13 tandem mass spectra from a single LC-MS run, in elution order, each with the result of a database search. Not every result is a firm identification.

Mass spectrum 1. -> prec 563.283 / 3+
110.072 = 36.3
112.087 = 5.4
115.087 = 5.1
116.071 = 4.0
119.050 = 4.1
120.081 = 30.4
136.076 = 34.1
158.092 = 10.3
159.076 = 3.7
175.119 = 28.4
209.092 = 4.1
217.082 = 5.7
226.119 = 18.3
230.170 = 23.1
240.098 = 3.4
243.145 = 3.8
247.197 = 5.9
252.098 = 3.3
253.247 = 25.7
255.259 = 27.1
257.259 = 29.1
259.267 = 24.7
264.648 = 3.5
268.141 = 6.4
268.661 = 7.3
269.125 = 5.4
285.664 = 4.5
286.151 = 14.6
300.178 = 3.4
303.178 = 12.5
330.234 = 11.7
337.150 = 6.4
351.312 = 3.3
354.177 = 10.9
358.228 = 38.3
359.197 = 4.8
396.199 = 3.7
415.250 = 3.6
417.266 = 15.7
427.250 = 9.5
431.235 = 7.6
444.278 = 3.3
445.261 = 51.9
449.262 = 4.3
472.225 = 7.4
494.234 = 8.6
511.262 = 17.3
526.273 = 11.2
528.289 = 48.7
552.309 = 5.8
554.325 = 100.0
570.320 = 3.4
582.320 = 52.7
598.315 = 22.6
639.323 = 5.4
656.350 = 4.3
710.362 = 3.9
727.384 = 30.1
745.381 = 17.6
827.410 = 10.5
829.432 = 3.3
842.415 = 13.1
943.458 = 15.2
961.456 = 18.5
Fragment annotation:
mz,ion
445.26,b(2)
528.29,y(4)
358.23,b(1)
110.07,imm. H
120.08,imm. F
727.38,y(6)
175.12,y(1)
230.17,intact tag
598.32,b(3)
961.46,b(6)
226.12,int QP
745.38,b(4)
511.26,y(4)-NH3
417.27,a(2)
943.46,y(8)
286.15,y(2)-NH3
842.42,y(7)
303.18,y(2)
330.23,a(1)
354.18,int QPQ
158.09,y(1)-NH3
427.25,b(2)-H2O
431.24,y(3)
217.08,int TD
112.09,imm. R-NH3
639.32,y(5)-NH3
656.35,y(5)
710.36,y(6)-NH3
264.65,y(4) 2+
570.32,a(3)
Interpretation: [TMT6plex]-QSH[Oxidation]FTDAQPQQR
Conf.: 70%
Alternative assignments: none
Observed mass: 1686.827 Da

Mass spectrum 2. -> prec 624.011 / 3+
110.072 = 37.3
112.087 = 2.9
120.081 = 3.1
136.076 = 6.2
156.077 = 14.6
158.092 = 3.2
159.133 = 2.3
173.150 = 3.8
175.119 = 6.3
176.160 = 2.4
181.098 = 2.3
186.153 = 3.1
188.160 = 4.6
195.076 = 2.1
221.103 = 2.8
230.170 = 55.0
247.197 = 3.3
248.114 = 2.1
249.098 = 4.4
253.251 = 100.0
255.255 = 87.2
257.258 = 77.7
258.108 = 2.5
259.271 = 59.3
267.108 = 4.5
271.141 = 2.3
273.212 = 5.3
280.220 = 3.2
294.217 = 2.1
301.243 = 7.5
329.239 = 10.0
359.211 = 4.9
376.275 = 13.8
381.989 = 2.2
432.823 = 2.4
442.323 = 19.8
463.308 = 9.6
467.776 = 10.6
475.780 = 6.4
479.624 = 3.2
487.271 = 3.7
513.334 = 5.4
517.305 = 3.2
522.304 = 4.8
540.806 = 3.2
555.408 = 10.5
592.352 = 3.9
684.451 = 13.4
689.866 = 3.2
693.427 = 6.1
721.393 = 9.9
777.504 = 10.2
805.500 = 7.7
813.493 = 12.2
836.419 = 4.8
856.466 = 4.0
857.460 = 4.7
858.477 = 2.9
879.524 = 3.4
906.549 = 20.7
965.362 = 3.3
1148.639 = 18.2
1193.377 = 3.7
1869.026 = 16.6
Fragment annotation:
mz,ion
230.17,intact tag
1148.64,b(6)
1869.03,p
376.28,y(1)
467.78,b(4) 2+
777.50,a(3)
721.39,y(4)
463.31,y(2)
805.50,b(3)
836.42,y(5)
592.35,y(3)
517.31,b(5) 2+
294.22,b(1) 2+
Interpretation: [TMT6plex]-K[TMT6plex]MSEVDEESK[TMT6plex] as its M+1 isotope
Conf.: 90%
Alternative assignments: none
Modified residues: a TMT 6/10/11-plex tag on the N-terminus, a TMT 6/10/11-plex tag on K1 and a TMT 6/10/11-plex tag on K10
Calculated mass: 1868.0170 Da
Observed mass: 1869.011 Da (M+1 peak)

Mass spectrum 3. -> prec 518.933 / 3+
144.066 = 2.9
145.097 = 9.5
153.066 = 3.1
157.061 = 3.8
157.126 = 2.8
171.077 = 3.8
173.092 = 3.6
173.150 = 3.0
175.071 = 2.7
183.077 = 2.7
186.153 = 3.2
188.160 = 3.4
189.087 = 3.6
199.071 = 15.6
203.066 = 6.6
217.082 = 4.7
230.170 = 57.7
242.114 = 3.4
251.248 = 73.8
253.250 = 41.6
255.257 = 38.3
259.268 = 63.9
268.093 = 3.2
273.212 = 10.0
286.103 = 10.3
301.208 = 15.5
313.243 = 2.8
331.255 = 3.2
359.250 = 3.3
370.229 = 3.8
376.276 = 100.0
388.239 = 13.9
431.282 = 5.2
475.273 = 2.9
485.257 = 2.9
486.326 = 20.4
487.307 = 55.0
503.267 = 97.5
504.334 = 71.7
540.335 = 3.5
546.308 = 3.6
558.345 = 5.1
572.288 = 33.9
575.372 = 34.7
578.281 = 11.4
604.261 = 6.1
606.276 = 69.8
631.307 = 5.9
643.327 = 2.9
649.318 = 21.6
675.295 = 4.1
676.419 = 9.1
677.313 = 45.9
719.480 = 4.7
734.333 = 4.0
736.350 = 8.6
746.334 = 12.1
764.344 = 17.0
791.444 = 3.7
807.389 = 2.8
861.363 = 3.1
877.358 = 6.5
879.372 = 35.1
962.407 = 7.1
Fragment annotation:
mz,ion
376.28,y(1)
503.27,b(3)
504.33,y(2)
606.28,b(4)
230.17,intact tag
487.31,y(2)-NH3
677.31,b(5)
879.37,b(7)
575.37,y(3)
649.32,a(5)
486.33,y(2)-H2O
764.34,b(6)
199.07,int DT-H2O
301.21,b(1)
388.24,b(2)
746.33,b(6)-H2O
578.28,a(4)
273.21,a(1)
145.10,int TA-CO
676.42,y(4)
736.35,a(6)
962.41,b(8)-H2O
203.07,int SD
558.35,y(3)-NH3
217.08,int DT
370.23,b(2)-H2O
791.44,y(5)
173.09,int TA
189.09,int DT-CO
359.25,y(1)-NH3
861.36,b(7)-H2O
485.26,b(3)-H2O
475.27,a(3)
175.07,int SD-CO
Interpretation: [+229.1629]-ASDCASDTAQK[+229.1629]
Conf.: 90%
Alternative assignments: none
Protein's organism: Pisum sativum
Observed mass: 1553.777 Da

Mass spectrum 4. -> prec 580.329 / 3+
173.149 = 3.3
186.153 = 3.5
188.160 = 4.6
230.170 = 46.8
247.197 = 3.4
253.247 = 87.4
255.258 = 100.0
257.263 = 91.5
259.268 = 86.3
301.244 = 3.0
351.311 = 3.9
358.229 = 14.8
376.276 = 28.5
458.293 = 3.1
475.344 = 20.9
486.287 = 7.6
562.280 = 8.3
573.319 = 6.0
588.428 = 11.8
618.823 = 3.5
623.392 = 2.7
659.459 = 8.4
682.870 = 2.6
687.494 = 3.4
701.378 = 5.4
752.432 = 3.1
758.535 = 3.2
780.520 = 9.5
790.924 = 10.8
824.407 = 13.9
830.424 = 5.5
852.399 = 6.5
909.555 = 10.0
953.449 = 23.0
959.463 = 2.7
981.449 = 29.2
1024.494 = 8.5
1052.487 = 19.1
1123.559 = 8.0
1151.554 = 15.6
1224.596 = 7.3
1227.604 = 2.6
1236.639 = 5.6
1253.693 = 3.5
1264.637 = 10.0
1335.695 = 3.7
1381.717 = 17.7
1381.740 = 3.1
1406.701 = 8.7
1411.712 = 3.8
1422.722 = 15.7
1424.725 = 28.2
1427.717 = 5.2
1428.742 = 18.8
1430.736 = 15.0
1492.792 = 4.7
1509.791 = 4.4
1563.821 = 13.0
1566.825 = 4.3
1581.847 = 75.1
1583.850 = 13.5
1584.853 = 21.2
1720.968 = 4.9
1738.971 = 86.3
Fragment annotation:
mz,ion
1738.97,p
230.17,intact tag
981.45,b(6)
376.28,y(1)
953.45,a(6)
475.34,y(2)
1052.49,b(7)
1151.55,b(8)
358.23,b(1)
588.43,y(3)
1264.64,b(9)
909.56,y(6)
1024.49,a(7)
1123.56,a(8)
486.29,b(2)
573.32,b(3)
1236.64,a(9)
830.42,b(5)
701.38,b(4)
1253.69,y(9)
687.49,y(4)
758.54,y(5)
458.29,a(2)
1381.74,y(10)
682.87,y(10)-NH3 2+
Interpretation: [TMT6plex]-QQSQEEAVIVK[TMT6plex] and a sodium ion in place of a proton (+21.982 Da), position not fixed by the fragments
Conf.: 90%
Alternative assignments: none
Protein's organism: Pisum sativum
Observed mass: 1737.965 Da

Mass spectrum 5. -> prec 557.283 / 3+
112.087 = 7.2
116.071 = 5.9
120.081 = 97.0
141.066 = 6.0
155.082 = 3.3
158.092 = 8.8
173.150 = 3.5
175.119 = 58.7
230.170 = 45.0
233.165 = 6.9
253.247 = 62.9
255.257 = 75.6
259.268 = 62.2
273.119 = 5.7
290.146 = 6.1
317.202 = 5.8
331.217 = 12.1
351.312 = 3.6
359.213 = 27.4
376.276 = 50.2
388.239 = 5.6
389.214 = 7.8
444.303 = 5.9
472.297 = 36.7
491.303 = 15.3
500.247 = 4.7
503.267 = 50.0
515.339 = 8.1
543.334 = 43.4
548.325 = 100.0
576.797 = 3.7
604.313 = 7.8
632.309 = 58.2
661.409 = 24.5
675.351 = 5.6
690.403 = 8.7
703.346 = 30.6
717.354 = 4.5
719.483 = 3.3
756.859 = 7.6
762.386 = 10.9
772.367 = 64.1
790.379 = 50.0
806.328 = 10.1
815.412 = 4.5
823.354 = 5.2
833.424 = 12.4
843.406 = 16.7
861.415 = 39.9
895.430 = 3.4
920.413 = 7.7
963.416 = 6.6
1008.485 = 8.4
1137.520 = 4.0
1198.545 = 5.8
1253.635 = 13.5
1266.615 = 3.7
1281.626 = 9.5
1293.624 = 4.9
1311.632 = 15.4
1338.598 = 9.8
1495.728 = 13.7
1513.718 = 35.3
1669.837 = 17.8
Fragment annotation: nothing assigned
Interpretation: unassigned
Observed mass: 1668.827 Da

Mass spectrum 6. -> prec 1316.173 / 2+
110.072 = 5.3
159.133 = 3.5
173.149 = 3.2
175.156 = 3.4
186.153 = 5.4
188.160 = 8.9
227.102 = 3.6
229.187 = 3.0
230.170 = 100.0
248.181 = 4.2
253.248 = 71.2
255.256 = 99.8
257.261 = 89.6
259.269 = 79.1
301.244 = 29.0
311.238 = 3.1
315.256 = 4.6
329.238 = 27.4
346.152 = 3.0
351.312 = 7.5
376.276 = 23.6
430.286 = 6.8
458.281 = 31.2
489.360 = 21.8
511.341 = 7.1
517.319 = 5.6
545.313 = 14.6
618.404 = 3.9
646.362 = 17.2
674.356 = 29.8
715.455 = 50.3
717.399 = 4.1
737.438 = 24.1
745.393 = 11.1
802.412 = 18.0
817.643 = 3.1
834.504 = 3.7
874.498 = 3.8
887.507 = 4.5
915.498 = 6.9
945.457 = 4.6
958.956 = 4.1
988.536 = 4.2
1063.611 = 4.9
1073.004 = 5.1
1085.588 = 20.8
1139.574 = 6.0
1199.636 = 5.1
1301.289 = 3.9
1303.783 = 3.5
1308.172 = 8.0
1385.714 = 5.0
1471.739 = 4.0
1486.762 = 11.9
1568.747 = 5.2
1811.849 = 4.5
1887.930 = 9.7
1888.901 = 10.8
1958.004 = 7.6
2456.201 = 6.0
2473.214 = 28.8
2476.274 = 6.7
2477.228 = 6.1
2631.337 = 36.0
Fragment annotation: nothing assigned
Interpretation: unidentified
Observed mass: 2630.331 Da

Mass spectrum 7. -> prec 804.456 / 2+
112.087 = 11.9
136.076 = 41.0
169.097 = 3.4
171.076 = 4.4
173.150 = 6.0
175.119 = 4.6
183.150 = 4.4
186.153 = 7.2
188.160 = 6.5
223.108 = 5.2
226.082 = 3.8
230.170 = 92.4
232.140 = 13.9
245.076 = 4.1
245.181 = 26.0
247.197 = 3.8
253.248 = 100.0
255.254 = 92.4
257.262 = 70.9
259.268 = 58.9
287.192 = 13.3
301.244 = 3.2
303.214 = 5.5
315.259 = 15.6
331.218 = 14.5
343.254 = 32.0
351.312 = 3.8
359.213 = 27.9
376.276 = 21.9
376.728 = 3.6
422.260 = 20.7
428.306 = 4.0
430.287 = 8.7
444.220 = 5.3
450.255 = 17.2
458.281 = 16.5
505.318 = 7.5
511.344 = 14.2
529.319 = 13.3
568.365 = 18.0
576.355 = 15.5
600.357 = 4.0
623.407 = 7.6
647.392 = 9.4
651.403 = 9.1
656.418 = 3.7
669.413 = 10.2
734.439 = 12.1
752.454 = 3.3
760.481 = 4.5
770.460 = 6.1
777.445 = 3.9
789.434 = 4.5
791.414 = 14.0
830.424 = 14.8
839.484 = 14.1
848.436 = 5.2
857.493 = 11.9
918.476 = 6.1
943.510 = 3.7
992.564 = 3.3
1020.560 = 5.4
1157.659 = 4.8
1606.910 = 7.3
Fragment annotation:
mz,ion
230.17,intact tag
136.08,imm. Y
376.28,y(1)
422.26,a(2)
450.26,b(2)
576.36,y(3)
287.19,b(1)
505.32,y(2)
1606.91,p
918.48,b(6)
1157.66,y(8)
789.43,b(5)
Interpretation: [TMT6plex]-GYPIEELAEK[TMT6plex] as its M+1 isotope
Conf.: 80%
Alternative assignments: none
Observed mass: 1606.897 Da (M+1 peak)

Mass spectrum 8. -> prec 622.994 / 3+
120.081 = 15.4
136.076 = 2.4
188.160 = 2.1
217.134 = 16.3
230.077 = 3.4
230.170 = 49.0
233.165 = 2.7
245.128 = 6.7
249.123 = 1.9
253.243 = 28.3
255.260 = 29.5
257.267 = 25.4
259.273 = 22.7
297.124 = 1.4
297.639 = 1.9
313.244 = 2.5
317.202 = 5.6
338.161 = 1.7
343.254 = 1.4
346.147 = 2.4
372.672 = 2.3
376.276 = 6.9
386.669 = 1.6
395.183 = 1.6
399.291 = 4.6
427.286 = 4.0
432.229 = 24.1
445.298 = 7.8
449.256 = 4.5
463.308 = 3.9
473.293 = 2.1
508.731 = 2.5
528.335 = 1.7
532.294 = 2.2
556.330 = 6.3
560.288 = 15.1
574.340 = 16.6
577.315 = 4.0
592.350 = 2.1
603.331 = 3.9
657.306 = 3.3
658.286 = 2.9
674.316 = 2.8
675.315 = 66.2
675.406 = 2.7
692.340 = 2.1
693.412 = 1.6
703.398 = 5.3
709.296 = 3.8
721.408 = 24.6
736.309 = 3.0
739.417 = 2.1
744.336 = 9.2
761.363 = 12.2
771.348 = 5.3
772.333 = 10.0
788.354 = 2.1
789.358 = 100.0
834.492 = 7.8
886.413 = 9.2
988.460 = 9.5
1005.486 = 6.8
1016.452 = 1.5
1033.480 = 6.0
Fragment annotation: nothing assigned
Interpretation: not identified
Observed mass: 1865.960 Da

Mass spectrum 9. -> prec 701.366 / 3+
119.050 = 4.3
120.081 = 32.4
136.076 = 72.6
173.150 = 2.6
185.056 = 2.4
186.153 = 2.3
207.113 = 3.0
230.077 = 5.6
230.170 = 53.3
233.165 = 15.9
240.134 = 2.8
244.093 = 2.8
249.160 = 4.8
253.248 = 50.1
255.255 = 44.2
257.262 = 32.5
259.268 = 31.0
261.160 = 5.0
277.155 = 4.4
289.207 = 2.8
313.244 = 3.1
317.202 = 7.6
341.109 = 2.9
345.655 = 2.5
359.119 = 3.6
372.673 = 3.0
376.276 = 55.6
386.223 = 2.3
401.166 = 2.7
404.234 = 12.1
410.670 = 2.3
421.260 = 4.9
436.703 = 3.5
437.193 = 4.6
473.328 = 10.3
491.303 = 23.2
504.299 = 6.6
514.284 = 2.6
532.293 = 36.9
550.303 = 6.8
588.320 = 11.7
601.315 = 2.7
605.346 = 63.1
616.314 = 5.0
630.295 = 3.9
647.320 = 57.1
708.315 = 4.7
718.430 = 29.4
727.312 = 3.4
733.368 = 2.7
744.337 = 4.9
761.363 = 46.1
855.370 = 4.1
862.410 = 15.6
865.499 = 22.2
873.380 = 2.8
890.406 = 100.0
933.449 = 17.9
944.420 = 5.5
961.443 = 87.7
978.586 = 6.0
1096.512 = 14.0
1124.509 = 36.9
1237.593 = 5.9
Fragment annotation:
mz,ion
890.41,b(6)
961.44,b(7)
136.08,imm. Y
605.35,y(3)
647.32,b(4)
376.28,y(1)
230.17,intact tag
761.36,b(5)
532.29,b(3)
1124.51,b(8)
120.08,imm. F
718.43,y(4)
491.30,y(2)
865.50,y(5)
933.45,a(7)
233.17,int LF-CO
862.41,a(6)
1096.51,a(8)
404.23,b(2)
588.32,y(3)-NH3
317.20,b(1)
504.30,a(3)
978.59,y(6)
1237.59,b(9)
230.08,int N[Deamidated]N
944.42,b(7)-NH3
261.16,int LF
744.34,b(5)-NH3
249.16,int YL-CO
277.16,int YL
630.30,b(4)-NH3
359.12,int N[Deamidated]NE
341.11,int N[Deamidated]NE-H2O
289.21,a(1)
873.38,b(6)-NH3
244.09,int QN[Deamidated]
733.37,a(5)
514.28,b(3)-H2O
386.22,b(2)-H2O
Interpretation: [TMT6plex]-SSQN[Deamidated]NEAYLFINDK[TMT6plex]
Conf.: 99%
Alternative assignments: none
Modified residues: a TMT 6/10/11-plex tag on the N-terminus, deamidation on N4 and a TMT 6/10/11-plex tag on K14
Calculated mass: 2101.0733 Da
Protein's organism: Pisum sativum
Observed mass: 2101.076 Da

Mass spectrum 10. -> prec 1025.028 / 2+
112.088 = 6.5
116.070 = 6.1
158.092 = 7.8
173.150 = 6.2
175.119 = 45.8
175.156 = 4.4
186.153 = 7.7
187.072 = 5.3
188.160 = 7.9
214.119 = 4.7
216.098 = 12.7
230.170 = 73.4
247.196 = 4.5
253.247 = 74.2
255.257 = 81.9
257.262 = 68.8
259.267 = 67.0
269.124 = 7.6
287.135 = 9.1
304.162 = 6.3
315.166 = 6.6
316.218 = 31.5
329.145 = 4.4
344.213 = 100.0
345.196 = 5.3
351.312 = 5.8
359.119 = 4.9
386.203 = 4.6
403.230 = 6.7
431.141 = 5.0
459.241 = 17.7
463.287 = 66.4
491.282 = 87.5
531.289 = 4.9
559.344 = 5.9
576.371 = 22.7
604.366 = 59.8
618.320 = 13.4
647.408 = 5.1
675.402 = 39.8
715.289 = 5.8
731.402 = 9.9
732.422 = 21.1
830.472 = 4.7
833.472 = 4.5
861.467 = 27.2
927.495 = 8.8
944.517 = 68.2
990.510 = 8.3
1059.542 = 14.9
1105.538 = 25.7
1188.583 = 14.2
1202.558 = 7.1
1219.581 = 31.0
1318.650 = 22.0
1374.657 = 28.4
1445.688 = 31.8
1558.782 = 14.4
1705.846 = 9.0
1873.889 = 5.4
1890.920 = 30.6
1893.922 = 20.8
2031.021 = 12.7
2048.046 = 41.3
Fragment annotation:
mz,ion
344.21,b(1)
491.28,b(2)
230.17,intact tag
944.52,y(8)
463.29,a(2)
604.37,b(3)
175.12,y(1)
675.40,b(4)
1445.69,y(13)
316.22,a(1)
1219.58,b(9)
1374.66,y(12)
861.47,b(6)
1105.54,b(8)
576.37,a(3)
1318.65,b(10)
732.42,b(5)
1059.54,y(9)
1558.78,y(14)
1188.58,y(10)
618.32,y(5)
216.10,int SQ
731.40,y(6)
287.14,y(2)-NH3
1705.85,y(15)
927.50,y(8)-NH3
990.51,b(7)
158.09,y(1)-NH3
1202.56,b(9)-NH3
403.23,y(3)
315.17,int SQV
112.09,imm. R-NH3
304.16,y(2)
187.07,int GE
647.41,a(4)
431.14,int GEED
359.12,int EDN
531.29,y(4)
214.12,int NV
830.47,y(7)
386.20,y(3)-NH3
833.47,a(6)
329.15,int DNV
Interpretation: [TMT6plex]-NFLAGEEDNVISQVER
Conf.: 99%
Alternative assignments: none
Modified residues: a TMT 6/10/11-plex tag on the N-terminus
Calculated mass: 2048.0377 Da
Observed mass: 2048.041 Da

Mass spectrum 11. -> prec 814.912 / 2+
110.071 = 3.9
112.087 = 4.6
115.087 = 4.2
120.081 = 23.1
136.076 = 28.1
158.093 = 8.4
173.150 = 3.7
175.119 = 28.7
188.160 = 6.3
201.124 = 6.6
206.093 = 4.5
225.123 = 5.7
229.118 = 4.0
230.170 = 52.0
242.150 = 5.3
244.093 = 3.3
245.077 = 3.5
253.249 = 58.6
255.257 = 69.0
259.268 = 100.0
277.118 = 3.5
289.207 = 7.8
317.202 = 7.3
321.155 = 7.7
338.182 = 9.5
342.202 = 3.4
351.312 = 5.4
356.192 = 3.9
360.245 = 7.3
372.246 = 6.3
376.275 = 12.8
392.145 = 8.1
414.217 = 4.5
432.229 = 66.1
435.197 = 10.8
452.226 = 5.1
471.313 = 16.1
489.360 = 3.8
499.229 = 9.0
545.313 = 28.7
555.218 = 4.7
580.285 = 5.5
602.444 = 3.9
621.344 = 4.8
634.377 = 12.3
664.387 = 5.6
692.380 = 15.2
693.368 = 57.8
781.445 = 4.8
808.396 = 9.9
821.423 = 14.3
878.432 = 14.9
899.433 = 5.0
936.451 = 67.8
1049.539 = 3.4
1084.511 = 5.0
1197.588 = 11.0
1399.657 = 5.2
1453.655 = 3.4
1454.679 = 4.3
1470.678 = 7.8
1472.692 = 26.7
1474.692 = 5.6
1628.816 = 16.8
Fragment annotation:
mz,ion
936.45,b(6)
432.23,b(2)
693.37,y(5)
230.17,intact tag
545.31,b(3)
175.12,y(1)
136.08,imm. Y
120.08,imm. F
1628.82,p
692.38,b(4)
821.42,b(5)
1197.59,y(9)
435.20,y(3)-NH3
808.40,y(6)
338.18,y(2)
158.09,y(1)-NH3
392.15,int FEN[Deamidated]
289.21,a(1)
321.16,y(2)-NH3
317.20,b(1)
201.12,int DL-CO
664.39,a(4)
580.29,y(4)
242.15,int LQ
452.23,y(3)
1084.51,y(8)
112.09,imm. R-NH3
414.22,b(2)-H2O
229.12,int DL
356.19,int LQN
245.08,int EN[Deamidated]
277.12,int FE
1049.54,b(7)
Interpretation: [TMT6plex]-SDLFEN[Deamidated]LQNYR
Conf.: 99%
Alternative assignments: none
Modified residues: a TMT 6/10/11-plex tag on the N-terminus and deamidation on N6
Calculated mass: 1627.8045 Da
Observed mass: 1627.809 Da

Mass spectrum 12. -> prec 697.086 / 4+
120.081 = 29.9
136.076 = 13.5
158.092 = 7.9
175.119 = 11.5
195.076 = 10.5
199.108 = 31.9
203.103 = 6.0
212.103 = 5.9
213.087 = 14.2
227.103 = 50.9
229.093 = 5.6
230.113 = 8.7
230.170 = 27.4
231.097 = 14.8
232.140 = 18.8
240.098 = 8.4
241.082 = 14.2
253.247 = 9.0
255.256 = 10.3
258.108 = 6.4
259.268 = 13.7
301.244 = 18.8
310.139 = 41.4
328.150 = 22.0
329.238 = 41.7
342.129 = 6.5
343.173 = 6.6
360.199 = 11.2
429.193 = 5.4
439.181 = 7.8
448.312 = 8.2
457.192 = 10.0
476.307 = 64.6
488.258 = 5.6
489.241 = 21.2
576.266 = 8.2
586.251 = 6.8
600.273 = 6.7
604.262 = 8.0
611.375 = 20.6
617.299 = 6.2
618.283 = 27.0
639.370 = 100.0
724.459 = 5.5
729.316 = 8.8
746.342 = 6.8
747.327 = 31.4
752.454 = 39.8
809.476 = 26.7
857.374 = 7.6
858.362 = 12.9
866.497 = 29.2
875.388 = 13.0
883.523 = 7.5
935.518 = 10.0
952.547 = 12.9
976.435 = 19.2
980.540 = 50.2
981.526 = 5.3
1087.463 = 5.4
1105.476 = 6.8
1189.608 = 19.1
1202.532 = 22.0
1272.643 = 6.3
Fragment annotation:
mz,ion
639.37,b(3)
476.31,b(2)
227.10,int PE
980.54,b(7)
329.24,b(1)
310.14,int PET-H2O
752.45,b(4)
199.11,int PE-CO
747.33,y(6)
120.08,imm. F
866.50,b(6)
230.17,intact tag
618.28,y(5)
809.48,b(5)
1202.53,y(10)
328.15,int PET
489.24,y(4)
611.38,a(3)
976.44,y(8)
1189.61,b(9)-NH3
232.14,y(2)
301.24,a(1)
231.10,int ET
213.09,int ET-H2O
136.08,imm. Y
875.39,y(7)
952.55,a(7)
858.36,y(7)-NH3
175.12,y(1)
360.20,y(3)
457.19,int PETE
729.32,y(6)-H2O
230.11,int TQ
240.10,int QE-H2O
448.31,a(2)
604.26,int PETEF
158.09,y(1)-NH3
857.37,y(7)-H2O
1105.48,y(9)
600.27,y(5)-H2O
343.17,y(3)-NH3
258.11,int QE
203.10,int ET-CO
212.10,int NP
229.09,int GGN
724.46,a(4)
429.19,y(7)-H2O 2+
1087.46,y(9)-H2O
Interpretation: [TMT6plex]-VFYLGGNPETEFPETQEEQ[Deamidated]QGR
Conf.: 95%
Alternative assignments: none
Modified residues: a TMT 6/10/11-plex tag on the N-terminus and deamidation on Q19
Calculated mass: 2784.3082 Da
Observed mass: 2784.315 Da

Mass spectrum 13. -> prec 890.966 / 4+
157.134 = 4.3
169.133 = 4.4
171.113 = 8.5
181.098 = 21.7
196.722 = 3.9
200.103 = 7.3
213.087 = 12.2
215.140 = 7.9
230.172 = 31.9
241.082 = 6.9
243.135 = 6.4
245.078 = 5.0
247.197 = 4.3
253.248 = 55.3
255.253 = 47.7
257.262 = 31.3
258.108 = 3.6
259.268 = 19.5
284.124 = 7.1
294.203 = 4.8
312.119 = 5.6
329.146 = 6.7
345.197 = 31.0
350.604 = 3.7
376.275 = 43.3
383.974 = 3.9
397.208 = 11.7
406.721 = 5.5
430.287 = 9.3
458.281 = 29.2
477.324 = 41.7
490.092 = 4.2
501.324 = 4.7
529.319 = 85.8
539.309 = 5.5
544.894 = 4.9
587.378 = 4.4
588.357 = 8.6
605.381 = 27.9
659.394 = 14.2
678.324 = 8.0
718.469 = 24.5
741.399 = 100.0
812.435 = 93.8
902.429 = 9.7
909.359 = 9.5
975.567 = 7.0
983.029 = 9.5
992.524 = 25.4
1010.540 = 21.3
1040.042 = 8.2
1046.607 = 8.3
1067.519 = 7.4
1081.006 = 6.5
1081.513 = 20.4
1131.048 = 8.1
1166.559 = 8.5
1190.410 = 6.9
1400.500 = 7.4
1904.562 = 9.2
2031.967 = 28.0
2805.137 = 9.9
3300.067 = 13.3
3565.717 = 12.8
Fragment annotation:
mz,ion
741.40,b(5)
812.44,b(6)
529.32,b(3)
376.28,y(1)
477.32,y(2)
230.17,intact tag
345.20,b(1)
458.28,b(2)
2031.97,b(17)
605.38,y(3)
992.52,b(8)-H2O
718.47,y(4)
1010.54,b(8)
213.09,int PD
397.21,int IAPD
983.03,y(16) 2+
430.29,a(2)
588.36,y(3)-NH3
171.11,int VA
1046.61,y(7)
1040.04,y(17) 2+
215.14,int TL
200.10,int AQ
284.12,int APD
975.57,y(6)
329.15,int AQE
243.14,int LE
501.32,a(3)
587.38,y(3)-H2O
258.11,int QE
Interpretation: [TMT6plex]-DIAPDAPTLEETNANLDEVAALAQELQTK[TMT6plex] with a sodium ion in place of a proton (+21.982 Da); the site is not settled
Conf.: 90%
Alternative assignments: none
Protein's organism: Pisum sativum
Observed mass: 3559.835 Da

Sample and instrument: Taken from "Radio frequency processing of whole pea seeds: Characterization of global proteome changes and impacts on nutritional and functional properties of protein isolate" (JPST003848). organism=Lathyrus oleraceus subsp. oleraceus. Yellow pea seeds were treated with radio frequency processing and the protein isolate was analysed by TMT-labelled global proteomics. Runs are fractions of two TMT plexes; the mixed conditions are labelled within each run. The sample: material: seed protein isolate. Protein cleavage by trypsin. Mass spectrometer used: Q Exactive.